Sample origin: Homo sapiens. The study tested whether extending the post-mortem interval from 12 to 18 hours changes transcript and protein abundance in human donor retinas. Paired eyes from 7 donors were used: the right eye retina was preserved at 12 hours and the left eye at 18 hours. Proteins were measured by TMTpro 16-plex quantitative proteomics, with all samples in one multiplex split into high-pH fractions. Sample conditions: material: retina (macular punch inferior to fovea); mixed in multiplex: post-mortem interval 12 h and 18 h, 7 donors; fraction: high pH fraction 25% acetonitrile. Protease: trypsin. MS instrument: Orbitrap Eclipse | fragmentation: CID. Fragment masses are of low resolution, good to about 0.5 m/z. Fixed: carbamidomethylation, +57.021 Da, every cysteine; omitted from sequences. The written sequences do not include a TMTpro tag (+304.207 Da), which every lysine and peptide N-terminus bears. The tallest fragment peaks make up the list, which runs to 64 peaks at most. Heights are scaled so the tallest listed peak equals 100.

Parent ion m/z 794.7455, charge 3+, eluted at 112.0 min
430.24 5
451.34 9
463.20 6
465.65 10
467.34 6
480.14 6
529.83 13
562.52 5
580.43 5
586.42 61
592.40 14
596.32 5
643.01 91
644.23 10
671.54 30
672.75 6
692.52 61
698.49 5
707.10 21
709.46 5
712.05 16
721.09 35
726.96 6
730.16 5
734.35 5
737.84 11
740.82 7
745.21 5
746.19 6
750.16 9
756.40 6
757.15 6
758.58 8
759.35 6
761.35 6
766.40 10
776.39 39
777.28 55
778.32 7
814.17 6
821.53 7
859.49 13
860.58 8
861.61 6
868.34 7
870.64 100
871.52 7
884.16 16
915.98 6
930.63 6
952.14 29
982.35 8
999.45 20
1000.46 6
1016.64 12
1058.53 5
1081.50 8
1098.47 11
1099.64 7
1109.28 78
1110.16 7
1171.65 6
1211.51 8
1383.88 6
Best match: ASEPGLAQLLVDQIYENAM(ox), probability 99%
Matched intensity: 60%; Bond coverage: 13 of 18; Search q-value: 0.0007; Protein match: Heat shock protein 75 kDa, mitochondrial (TRAP1, Q12931); Residues: 659-677; Taxon: Homo sapiens; Termini: one end was not made by the enzyme
Annotated peaks:
430.24 5 unknown
451.34 9 unknown
463.20 6 unknown
465.65 10 unknown
467.34 6 unknown
480.14 6 y4+
529.83 13 b8++
562.52 5 unknown
580.43 5 unknown
586.42 61 b9++
592.40 14 b3+
596.32 5 unknown
643.01 91 b10++ or y5+
644.23 10 unknown
671.54 30 unknown
672.75 6 unknown
692.52 61 b11++
698.49 5 unknown
707.10 21 unknown
709.46 5 unknown
712.05 16 unknown
721.09 35 unknown
726.96 6 unknown
730.16 5 unknown
734.35 5 unknown
737.84 11 unknown
740.82 7 unknown
745.21 5 unknown
746.19 6 unknown
750.16 9 b12++
756.40 6 y6+
757.15 6 unknown
758.58 8 unknown
759.35 6 unknown
761.35 6 unknown
766.40 10 unknown
776.39 39 unknown
777.28 55 unknown
778.32 7 unknown
814.17 6 b13++
821.53 7 unknown
859.49 13 b6+
860.58 8 b6+ isotope
861.61 6 unknown
868.34 7 unknown
870.64 100 b14++
871.52 7 unknown
884.16 16 y7+
915.98 6 unknown
930.63 6 b7+
952.14 29 b15++
982.35 8 y8-NH3+
999.45 20 y8+
1000.46 6 y8+ isotope
1016.64 12 b16++
1058.53 5 b8+
1081.50 8 unknown
1098.47 11 y9+
1099.64 7 y9+ isotope
1109.28 78 b18++
1110.16 7 unknown
1171.65 6 b9+
1211.51 8 y10+
1383.88 6 b11+